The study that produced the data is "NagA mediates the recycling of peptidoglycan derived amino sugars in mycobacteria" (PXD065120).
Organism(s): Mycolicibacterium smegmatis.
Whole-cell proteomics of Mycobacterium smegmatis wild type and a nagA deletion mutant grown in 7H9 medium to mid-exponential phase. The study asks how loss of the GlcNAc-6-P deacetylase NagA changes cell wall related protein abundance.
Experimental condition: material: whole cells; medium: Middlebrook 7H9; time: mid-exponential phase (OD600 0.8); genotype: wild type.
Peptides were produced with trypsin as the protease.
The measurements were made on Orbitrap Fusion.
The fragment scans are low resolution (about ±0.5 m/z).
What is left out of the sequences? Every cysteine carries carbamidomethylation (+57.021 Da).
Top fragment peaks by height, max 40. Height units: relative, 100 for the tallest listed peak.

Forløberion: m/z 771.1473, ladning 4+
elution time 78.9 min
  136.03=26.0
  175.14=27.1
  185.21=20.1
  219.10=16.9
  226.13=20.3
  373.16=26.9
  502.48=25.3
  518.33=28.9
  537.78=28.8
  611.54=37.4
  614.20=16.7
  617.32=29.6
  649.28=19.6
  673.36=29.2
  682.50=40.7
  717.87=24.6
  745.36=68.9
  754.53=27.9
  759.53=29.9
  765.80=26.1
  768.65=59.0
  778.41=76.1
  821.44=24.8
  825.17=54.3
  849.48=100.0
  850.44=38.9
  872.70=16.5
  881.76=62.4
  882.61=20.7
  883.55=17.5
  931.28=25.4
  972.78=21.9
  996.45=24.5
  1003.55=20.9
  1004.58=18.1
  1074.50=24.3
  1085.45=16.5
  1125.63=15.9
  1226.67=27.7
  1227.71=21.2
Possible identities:
1. SREIYEAPGAM[Oxidation]VLITAHTELEHVTLER (prob. 0.99)
PTMs: oxidation on M11
Chemical formula: C134H217N37O44S
Error: +0.0 ppm
Neutral mass: 3080.560 Da
Order taken from the database: S1-E3, I4-Y5, P8-G9, T15-A16, L20-E21, T24-E26
Peak assignments: 136.03 [Imm-Y] | 175.14 [y1] | 226.13 [b2-H2O] | 373.16 [b3] | 502.48 [b9^2+] | 518.33 [y4] | 537.78 [b10^2+] | 611.54 [b11^2+] | 617.32 [y5] | 649.28 [b5] | 682.50 [y11^2+] | 745.36 [y20^3+] | 754.53 [y6] | 759.53 [y13-H2O^2+] | 768.65 [y13^2+] | 778.41 [b6] | 821.44 [a7] | 825.17 [y14^2+] | 849.48 [b7] | 850.44 [b7 iso1] | 872.70 [y15-H2O^2+] | 881.76 [y15^2+] | 931.28 [y16^2+] | 996.45 [y8] | 1003.55 [b9] | 1074.50 [b10] | 1125.63 [y9] | 1226.67 [y10] | 1227.71 [y10 iso1]